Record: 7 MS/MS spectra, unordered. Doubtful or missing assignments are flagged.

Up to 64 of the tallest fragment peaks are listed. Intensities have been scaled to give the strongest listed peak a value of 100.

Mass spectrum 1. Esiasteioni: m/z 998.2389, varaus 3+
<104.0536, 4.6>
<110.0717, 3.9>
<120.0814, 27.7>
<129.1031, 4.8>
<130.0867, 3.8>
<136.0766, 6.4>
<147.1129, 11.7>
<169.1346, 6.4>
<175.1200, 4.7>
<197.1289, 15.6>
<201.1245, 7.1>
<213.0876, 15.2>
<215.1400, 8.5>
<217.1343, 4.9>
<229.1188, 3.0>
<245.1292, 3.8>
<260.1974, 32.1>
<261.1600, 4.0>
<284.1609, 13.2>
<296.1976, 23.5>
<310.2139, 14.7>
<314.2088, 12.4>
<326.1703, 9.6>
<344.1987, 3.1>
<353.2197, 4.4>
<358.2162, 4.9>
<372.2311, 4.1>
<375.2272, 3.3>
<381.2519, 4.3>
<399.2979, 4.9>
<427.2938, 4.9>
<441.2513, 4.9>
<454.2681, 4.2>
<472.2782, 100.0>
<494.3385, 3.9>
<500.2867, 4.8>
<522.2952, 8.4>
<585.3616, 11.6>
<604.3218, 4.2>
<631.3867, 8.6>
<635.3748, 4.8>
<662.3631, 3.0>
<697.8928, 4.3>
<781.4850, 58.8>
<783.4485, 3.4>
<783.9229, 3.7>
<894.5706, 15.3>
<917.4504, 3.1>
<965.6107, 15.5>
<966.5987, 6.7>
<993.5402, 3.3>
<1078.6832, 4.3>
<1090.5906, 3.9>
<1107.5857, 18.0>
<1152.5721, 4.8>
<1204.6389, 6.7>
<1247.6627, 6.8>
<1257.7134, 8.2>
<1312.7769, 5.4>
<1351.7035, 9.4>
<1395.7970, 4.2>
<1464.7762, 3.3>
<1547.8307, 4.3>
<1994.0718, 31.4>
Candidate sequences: {"LSLIGFTGGFNPFLTLSFLALPVIPDIK picked at isotope +2": 0.99}
Calculated mass: 2989.6933 Da; Cleavages seen: 19 of 27; Source protein: Adenine deaminase (adeC, P39761); Measured neutral mass: 2991.695 Da (M+2 peak)
Annotation: y1 147.1129 | y2 260.1974 | y3 375.2272 | y4 472.2782 | y5 585.3616 | y7 781.4850 | y8 894.5706 | y9 965.6107 | y10 1078.6832 | y12 1312.7769 | y26++ 1395.7970 | b2 201.1245 | b3 314.2088 | b4 427.2938 | b6 631.3867 | b10 993.5402 | b11 1107.5857 | b12 1204.6389 | b13 1351.7035 | b14 1464.7762 | y1-H2O 129.1031 | y1-NH3 130.0867 | y4-H2O 454.2681 | b3-H2O 296.1976 | b15-H2O 1547.8307 | a4 399.2979 | internal PV-CO 169.1346 | internal PV 197.1289 | internal PD 213.0876 | internal LT 215.1400 | internal PF-CO 217.1343 | internal DI 229.1188 | internal PF 245.1292 | internal FL 261.1600 | internal LPV 310.2139 | internal IPD 326.1703 | internal PFL 358.2162 | internal ALPV 381.2519 | internal PVIPD 522.2952 | internal PVIPDI 635.3748 | imm(F) 120.0814

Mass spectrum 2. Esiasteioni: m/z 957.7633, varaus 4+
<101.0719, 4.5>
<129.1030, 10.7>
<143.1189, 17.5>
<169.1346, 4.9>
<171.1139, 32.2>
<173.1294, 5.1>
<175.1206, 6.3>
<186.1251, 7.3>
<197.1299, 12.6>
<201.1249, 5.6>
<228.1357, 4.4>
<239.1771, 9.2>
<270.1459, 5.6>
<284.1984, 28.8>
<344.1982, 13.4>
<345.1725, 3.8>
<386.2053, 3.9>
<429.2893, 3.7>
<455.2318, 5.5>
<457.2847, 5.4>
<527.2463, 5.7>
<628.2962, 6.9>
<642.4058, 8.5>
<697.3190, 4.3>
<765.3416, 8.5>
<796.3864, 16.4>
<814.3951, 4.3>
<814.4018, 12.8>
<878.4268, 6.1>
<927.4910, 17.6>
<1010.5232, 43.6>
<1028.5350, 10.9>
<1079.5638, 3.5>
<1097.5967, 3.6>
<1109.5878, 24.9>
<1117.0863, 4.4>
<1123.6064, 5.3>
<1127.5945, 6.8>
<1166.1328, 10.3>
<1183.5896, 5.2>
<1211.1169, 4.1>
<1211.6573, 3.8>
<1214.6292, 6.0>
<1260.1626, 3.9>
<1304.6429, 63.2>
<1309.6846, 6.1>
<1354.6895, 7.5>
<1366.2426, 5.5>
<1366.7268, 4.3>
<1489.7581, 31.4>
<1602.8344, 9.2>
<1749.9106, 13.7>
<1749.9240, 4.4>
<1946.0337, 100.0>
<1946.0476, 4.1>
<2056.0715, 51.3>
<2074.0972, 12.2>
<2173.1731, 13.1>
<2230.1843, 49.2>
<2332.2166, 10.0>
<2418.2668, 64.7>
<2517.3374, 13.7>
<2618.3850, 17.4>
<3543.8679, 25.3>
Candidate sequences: {"GLLPGN(+0.98)GSLTSVLTVSTGVQPVFIGKPESIIMEQAMR": 0.90}
Calculated mass: 3827.0213 Da; Precursor mass error: +0.7 ppm; Cleavages seen: 17 of 36; Source protein: 5'-nucleotidase YutF (yutF, O32125); Measured neutral mass: 3827.024 Da
Annotation: y1 175.1206 | y6 765.3416 | y7 878.4268 | y11 1304.6429 | y13 1489.7581 | y14 1602.8344 | y15 1749.9106 | y17 1946.0337 | y18 2074.0972 | y19 2173.1731 | y20 2230.1843 | y22 2418.2668 | y23 2517.3374 | y24 2618.3850 | y24++ 1309.6846 | y25++ 1366.2426 | b2 171.1139 | b3 284.1984 | b12 1097.5967 | y18-H2O 2056.0715 | a2 143.1189 | internal PV-CO 169.1346 | internal SL-CO 173.1294 | internal GK 186.1251 | internal PV 197.1299 | internal SL 201.1249 | internal VQ 228.1357 | internal PVF 344.1982 | internal TGVQ 386.2053 | internal PVFI 457.2847 | internal PGN(+0.98)GSL 527.2463 | internal PVFIGK 642.4058 | imm(Q) 101.0719

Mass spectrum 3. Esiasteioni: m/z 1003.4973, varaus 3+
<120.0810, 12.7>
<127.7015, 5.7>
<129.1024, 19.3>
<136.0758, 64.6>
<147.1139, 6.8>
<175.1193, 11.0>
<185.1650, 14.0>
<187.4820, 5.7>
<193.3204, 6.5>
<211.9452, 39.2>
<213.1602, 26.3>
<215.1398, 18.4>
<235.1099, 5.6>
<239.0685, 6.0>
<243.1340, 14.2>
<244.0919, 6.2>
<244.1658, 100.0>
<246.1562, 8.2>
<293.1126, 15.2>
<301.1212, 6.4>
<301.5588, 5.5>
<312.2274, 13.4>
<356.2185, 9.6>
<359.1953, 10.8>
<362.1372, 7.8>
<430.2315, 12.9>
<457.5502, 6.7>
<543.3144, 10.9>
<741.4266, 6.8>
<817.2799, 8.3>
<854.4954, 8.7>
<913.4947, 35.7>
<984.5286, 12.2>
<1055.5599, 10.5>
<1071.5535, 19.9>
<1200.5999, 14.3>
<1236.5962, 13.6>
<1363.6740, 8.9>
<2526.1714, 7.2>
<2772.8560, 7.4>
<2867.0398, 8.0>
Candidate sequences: {"VLVE(+14.02)TGAGLGSGFENEAYESAGAEIIADPK": 0.80}
Measured neutral mass: 3007.470 Da
Annotation: y1 147.1139 | y2 244.1658 | y3 359.1953 | y4 430.2315 | y5 543.3144 | y9 913.4947 | y10 984.5286 | y11 1071.5535 | y12 1200.5999 | y13 1363.6740 | b2 213.1602 | b3 312.2274 | b8 741.4266 | b9 854.4954 | b12 1055.5599 | y1-H2O 129.1024 | a2 185.1650 | internal VE(+14.02)-CO 215.1398 | internal AY 235.1099 | internal VE(+14.02) 243.1340 | internal EN 244.0919 | internal YE 293.1126 | internal LVE(+14.02) 356.2185 | imm(F) 120.0810 | imm(Y) 136.0758

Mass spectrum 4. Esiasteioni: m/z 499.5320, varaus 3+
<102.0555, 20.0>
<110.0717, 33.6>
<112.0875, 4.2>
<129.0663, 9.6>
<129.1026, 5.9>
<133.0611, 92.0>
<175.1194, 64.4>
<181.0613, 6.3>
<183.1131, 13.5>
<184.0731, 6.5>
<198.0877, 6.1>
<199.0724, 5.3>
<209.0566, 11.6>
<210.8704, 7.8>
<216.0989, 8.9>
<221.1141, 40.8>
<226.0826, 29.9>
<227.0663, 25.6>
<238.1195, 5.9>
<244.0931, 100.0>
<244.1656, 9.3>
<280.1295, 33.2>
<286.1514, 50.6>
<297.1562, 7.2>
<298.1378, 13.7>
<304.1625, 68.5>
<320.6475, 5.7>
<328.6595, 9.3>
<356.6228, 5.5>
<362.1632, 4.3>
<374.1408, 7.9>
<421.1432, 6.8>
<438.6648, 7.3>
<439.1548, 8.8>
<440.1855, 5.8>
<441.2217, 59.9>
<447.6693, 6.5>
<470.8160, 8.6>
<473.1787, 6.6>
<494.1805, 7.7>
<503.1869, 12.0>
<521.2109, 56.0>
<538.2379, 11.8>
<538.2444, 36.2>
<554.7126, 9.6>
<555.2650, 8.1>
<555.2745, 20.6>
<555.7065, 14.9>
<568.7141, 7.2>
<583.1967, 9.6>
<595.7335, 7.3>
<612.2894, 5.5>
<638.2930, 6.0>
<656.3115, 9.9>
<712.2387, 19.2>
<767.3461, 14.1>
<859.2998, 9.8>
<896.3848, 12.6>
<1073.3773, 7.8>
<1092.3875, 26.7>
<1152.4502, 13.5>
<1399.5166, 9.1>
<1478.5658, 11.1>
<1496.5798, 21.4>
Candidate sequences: {"DQVSEEETNHER, carrying an aluminium ion in place of three protons (+23.958 Da) at an undetermined site": 0.90}
Source protein: Elongation factor Ts (tsf, P80700); Measured neutral mass: 1495.574 Da
Annotation: y1 175.1194 | y2 304.1625 | y3 441.2217 | y3++ 221.1141 | y4 555.2650 | y5 656.3115 | y5++ 328.6595 | b2 244.0931 | b5 583.1967 | b6 712.2387 | y2-H2O 286.1514 | y4-NH3 538.2379 | y6-H2O 767.3461 | y7-H2O 896.3848 | y9-H2O++ 568.7141 | b2-H2O 226.0826 | b2-NH3 227.0663 | a2 216.0989 | precursor 1496.5798 | imm(E) 102.0555 | imm(H) 110.0717 | imm(R-NH3) 112.0875

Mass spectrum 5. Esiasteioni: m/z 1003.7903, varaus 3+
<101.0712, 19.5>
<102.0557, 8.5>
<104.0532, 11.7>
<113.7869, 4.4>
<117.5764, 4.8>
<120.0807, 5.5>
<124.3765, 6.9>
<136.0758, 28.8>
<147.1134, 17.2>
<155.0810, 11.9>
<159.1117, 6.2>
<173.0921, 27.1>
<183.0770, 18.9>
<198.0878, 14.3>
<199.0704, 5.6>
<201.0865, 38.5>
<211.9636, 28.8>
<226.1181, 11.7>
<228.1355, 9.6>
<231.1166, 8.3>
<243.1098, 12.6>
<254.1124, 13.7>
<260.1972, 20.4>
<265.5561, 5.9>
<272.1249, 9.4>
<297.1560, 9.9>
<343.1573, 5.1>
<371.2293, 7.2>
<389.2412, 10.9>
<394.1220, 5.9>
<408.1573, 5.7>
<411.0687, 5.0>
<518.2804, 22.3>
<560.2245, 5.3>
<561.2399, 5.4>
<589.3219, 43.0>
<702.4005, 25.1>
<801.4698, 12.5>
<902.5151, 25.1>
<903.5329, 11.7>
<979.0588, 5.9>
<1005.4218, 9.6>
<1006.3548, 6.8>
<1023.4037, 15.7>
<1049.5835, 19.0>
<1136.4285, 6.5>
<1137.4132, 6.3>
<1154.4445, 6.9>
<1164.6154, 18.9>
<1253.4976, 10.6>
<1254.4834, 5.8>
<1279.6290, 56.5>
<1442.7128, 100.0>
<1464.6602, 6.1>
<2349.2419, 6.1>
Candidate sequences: {"EAAGNETAEQMVQSVYDDFTVIAEELK and a sodium ion in place of a proton (+21.982 Da), position not fixed by the fragments": 0.90}
Source protein: General stress protein 20U (dps, P80879); Measured neutral mass: 3008.349 Da
Annotation: y1 147.1134 | y2 260.1972 | y3 389.2412 | y4 518.2804 | y5 589.3219 | y6 702.4005 | y7 801.4698 | y8 902.5151 | y9 1049.5835 | y10 1164.6154 | y11 1279.6290 | y12 1442.7128 | b2 201.0865 | b3 272.1249 | b10 1023.4037 | b11 1154.4445 | b12 1253.4976 | y3-H2O 371.2293 | b2-H2O 183.0770 | b3-H2O 254.1124 | b10-NH3 1006.3548 | b11-H2O 1136.4285 | b11-NH3 1137.4132 | a1 102.0557 | a2 173.0921 | internal VQ 228.1355 | internal MV 231.1166 | internal AGN 243.1098 | internal YDD 394.1220 | imm(Q) 101.0712 | imm(M) 104.0532 | imm(F) 120.0807 | imm(Y) 136.0758

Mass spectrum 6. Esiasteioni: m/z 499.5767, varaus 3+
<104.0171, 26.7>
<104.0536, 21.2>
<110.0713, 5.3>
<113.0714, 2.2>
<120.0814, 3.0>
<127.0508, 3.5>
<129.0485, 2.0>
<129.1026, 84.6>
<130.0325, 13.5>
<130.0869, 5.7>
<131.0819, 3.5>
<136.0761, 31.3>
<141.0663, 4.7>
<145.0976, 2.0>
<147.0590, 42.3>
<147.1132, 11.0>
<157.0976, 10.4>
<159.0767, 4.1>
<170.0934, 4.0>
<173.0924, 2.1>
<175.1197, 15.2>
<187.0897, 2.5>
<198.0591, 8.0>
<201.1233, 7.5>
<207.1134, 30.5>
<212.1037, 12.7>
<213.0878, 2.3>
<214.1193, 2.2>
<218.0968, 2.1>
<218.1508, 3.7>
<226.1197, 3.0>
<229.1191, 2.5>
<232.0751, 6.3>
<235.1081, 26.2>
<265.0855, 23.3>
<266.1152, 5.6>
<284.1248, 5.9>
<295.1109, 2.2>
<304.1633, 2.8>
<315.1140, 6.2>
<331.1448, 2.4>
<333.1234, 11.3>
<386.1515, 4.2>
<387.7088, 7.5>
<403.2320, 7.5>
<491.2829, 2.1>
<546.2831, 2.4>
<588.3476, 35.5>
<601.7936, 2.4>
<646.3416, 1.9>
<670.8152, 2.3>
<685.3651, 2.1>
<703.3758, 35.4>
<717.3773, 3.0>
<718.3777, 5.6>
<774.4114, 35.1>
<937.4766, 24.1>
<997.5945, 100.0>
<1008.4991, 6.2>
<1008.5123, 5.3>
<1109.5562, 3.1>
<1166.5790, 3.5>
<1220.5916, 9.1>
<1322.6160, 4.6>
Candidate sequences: {"GVC[+71.0371]GTAYAN[+0.9840]GKVER": 0.90}
Source protein: Protein YtsP (ytsP, O34553); Measured neutral mass: 1495.708 Da
Annotation: y1 175.1197 | y2 304.1633 | y3 403.2320 | y5 588.3476 | y6 703.3758 | y7 774.4114 | y7++ 387.7088 | y8 937.4766 | y9 1008.5123 | y10 1109.5562 | y11 1166.5790 | y12++ 670.8152 | b2 157.0976 | b3 331.1448 | b13 1322.6160 | y6-H2O 685.3651 | y10-H2O++ 546.2831 | a2 129.1026 | internal GT-CO 131.0819 | internal GT-H2O 141.0663 | internal TA-CO 145.0976 | internal GT 159.0767 | internal TA 173.0924 | internal VE-CO 201.1233 | internal AY-CO 207.1134 | internal VE 229.1191 | internal C[+71.0371]G 232.0751 | internal AY 235.1081 | internal C[+71.0371]GT-H2O 315.1140 | internal C[+71.0371]GT 333.1234 | imm(Y) 136.0761

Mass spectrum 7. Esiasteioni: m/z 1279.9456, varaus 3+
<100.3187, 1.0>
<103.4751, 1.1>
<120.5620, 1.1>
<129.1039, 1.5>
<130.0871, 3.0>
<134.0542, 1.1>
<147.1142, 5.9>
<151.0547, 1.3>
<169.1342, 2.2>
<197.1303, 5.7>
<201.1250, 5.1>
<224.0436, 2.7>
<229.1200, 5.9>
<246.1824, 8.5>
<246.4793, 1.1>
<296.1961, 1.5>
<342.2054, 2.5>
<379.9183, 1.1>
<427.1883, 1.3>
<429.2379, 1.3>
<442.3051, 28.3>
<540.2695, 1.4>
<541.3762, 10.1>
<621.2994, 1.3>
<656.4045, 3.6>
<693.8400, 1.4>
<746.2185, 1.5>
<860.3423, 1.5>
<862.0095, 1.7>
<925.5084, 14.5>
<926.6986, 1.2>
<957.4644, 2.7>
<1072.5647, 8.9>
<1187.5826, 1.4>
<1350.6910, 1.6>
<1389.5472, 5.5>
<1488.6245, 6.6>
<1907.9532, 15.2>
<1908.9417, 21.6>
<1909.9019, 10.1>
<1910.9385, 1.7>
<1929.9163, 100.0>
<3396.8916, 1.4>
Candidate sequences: {"MVDDEELLELVEMEVRDLLSEYDFPGDDVPVVK": 0.90}
Calculated mass: 3836.8264 Da; Precursor mass error: -3.0 ppm; Cleavages seen: 10 of 32; Source protein: Elongation factor Tu (tuf, P33166); Measured neutral mass: 3836.815 Da
Annotation: y1 147.1142 | y2 246.1824 | y4 442.3051 | y5 541.3762 | y6 656.4045 | y9 925.5084 | y10 1072.5647 | y11 1187.5826 | y12 1350.6910 | y17 1907.9532 | y1-H2O 129.1039 | y1-NH3 130.0871 | b16-NH3++ 957.4644 | internal ELV 342.2054 | internal DDVP 427.1883 | internal DLLS 429.2379 | y17 isotope 1908.9417

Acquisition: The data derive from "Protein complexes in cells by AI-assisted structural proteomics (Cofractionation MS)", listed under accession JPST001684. The sample under study is from Bacillus subtilis subsp. subtilis str. 168. The protease here was trypsin. MS instrument: Q Exactive.